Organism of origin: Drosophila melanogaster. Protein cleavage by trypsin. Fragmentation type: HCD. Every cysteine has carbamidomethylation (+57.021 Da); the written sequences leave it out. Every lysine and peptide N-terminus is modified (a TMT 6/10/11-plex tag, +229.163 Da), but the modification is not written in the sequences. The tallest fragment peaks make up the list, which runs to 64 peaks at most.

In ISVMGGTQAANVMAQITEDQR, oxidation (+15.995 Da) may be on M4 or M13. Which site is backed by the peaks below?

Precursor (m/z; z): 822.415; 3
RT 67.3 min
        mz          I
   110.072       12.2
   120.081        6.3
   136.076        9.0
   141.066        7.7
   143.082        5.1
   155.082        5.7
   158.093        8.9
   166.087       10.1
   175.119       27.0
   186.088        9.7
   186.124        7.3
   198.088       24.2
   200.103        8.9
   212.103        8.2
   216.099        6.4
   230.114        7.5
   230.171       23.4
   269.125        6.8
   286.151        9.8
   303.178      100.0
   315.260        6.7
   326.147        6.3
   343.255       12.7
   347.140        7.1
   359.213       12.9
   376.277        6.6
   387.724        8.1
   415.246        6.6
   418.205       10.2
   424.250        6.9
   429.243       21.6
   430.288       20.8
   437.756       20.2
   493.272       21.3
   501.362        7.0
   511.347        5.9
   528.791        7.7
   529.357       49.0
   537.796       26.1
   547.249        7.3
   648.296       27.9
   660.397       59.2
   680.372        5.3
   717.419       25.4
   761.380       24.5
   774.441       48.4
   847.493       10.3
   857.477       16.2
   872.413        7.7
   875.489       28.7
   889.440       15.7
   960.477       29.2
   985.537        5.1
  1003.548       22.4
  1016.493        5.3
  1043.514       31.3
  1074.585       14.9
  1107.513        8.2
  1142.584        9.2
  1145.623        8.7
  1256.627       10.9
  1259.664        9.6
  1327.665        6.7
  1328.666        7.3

M13 is the site: ISVMGGTQAANVM[Oxidation]AQITEDQR. A modification at M13 accounts for b4 at 660.397, b6 at 774.441 and b7 at 875.489, whereas one at M4 does not.

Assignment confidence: 0.99
Peak identities: 143.082 (internal-AA) | 158.093 (y1-NH3) | 175.119 (y1) | 186.088 (internal-AN) | 198.088 (internal-GGT-H2O) | 200.103 (internal-QA) | 212.103 (internal-TQ-H2O) | 216.099 (internal-GGT) | 230.114 (internal-TQ) | 230.171 (tag ion) | 286.151 (y2-NH3) | 303.178 (y2) | 315.260 (a1) | 343.255 (b1) | 347.140 (internal-M[Oxidation]AQ) | 418.205 (y3) | 430.288 (b2) | 501.362 (a3) | 511.347 (b3-H2O) | 529.357 (b3) | 547.249 (y4) | 648.296 (y5) | 660.397 (b4) | 717.419 (b5) | 761.380 (y6) | 774.441 (b6) | 847.493 (a7) | 857.477 (b7-H2O) | 872.413 (y7-NH3) | 875.489 (b7) | 889.440 (y7) | 960.477 (y8) | 985.537 (b8-H2O) | 1003.548 (b8) | 1043.514 (y9-CH4SO) | 1074.585 (b9) | 1107.513 (y9) | 1142.584 (y10-CH4SO) | 1145.623 (b10) | 1256.627 (y11-CH4SO) | 1259.664 (b11) | 1327.665 (y12-CH4SO) | 1328.666 (y12-CH4SO isotope)